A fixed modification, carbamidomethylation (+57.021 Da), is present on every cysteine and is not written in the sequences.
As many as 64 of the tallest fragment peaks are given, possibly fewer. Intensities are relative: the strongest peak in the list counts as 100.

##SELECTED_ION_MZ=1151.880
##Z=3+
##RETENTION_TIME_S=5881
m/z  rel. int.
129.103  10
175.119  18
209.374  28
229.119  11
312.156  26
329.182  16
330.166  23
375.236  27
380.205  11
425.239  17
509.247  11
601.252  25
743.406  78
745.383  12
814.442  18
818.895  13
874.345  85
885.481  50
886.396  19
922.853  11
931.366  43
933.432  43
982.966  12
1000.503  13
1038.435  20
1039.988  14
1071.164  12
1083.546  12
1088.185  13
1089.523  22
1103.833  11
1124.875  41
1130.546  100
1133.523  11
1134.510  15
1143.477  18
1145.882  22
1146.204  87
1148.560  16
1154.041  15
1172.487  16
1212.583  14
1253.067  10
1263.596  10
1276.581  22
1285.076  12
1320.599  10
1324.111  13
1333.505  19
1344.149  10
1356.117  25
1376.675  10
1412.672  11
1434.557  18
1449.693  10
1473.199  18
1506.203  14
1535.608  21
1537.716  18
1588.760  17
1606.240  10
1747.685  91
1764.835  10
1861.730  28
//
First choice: KNHEEEMNALRGQVGGDVNVEM(+15.99)DAAPGVDLSR, 0.99
Matched intensity: 50%; Bonds covered: 17 of 31; Protein: Keratin, type I cytoskeletal 14 (KRT14, P02533); Taxon: Homo sapiens; Order not fixed by the main ion series: K1-N2, M7-Q13, G15-D17, P26-D29, L30-S31
Fragment ions: 1130.546 -> prec-CH4SO^3, 1146.204 -> prec-NH3^3, 743.406 -> y7, 885.481 -> y9, 933.432 -> b17^2, 375.236 -> y3, 1356.117 -> b25^2, 1145.882 -> prec-H2O^3, 1276.581 -> y12, 1089.523 -> b20^2, 175.119 -> y1, 814.442 -> y8, 1473.199 -> y28^2, 1537.716 -> b13, 1588.760 -> y15, 1154.041 -> b21^2, 1039.988 -> b19^2, 1212.583 -> y12-CH4SO, 818.895 -> b14^2, 1000.503 -> y10, 1083.546 -> y11-CH4SO, 982.966 -> b18^2, 1071.164 -> y30^3, 1285.076 -> b23^2, 229.119 -> internal VE, 380.205 -> b3, 509.247 -> b4, 1344.149 -> y26^2, 1606.240 -> y30^2, 1320.599 -> b24^2

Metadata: organism=Homo sapiens. Digestion enzyme: trypsin. Fragmentation was done with HCD.